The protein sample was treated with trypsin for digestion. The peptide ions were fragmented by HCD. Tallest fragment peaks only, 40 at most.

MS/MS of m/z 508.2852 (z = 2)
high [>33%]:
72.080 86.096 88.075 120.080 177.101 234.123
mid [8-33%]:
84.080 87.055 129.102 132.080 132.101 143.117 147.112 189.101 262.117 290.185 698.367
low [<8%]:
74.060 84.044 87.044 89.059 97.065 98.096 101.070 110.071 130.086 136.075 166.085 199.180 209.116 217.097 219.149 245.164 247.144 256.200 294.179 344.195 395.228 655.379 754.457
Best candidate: (cam)-GFVFITFK, likely, 70%
Matched peaks: 72.080 -> V immonium; 74.060 -> T immonium; 84.080 -> K-NH3 immonium; 86.096 -> L/I immonium; 87.055 -> a1; 120.080 -> F immonium; 129.102 -> y1-H2O; 130.086 -> y1-NH3; 147.112 -> y1; 219.149 -> FV-CO internal; 234.123 -> a2; 247.144 -> FV internal; 262.117 -> b2; 294.179 -> y2; 395.228 -> y3; 655.379 -> y5